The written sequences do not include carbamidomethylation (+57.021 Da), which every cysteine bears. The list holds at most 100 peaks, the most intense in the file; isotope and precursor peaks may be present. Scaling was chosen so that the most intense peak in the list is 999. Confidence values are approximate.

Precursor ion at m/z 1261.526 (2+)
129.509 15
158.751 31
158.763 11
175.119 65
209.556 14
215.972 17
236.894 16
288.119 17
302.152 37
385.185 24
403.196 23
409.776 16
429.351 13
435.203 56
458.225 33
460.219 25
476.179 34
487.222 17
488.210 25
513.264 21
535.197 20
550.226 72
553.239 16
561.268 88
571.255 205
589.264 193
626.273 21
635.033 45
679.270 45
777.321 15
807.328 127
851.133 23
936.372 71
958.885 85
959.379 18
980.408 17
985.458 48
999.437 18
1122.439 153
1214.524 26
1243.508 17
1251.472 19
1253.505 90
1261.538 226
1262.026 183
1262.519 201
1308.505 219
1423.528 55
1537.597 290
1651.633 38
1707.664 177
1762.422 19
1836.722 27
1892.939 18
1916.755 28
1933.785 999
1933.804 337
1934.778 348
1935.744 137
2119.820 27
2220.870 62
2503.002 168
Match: MGLTGEPEGLNDGEWEQEDMER
Certainty: high, 99%
PTMs: none
Elemental formula: C103H156N28O42S2
Matched intensity: 66%
Backbone bonds with an ion: 17 of 21
Marked peaks:
175.119	y1 +R
435.203	y3 +ME
550.226	y4 +D
679.270	y5 +E
807.328	y6 +Q
936.372	y7 +E
1122.439	y8 +W
1251.472	y9 +E
1308.505	y10 +G
1423.528	y11 +D
1537.597	y12 +N
1707.664	y14 +GL
1836.722	y15 +E
1933.785	y16 +P
2119.820	y18 +GE
2220.870	y19 +T
302.152	b3 +MGL
403.196	b4 +T
460.219	b5 +G
589.264	b6 +E
985.458	b10
1214.524	b12 +ND
1916.755	y16-17
958.885	y16-17^2+
385.185	b4-18
571.255	b6-18
561.268	a6
288.119	int(TGE)
626.273	int(PEGLND)
959.379	y16-17^2+ 13C
1934.778	y16 13C

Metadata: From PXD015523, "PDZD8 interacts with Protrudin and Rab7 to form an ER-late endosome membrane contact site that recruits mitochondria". Organism(s): Homo sapiens. Recorded for this sample: strain: HCT116; material: cells; treatment: DSP crosslinking; extract: immunoprecipitation, on-bead tryptic digest. Enzyme used for proteolysis: trypsin. The mass spectrometer used for acquisition was Q Exactive Plus. These are deconvoluted peaks, so an ion of higher charge, the precursor included, can appear at its 1+ m/z.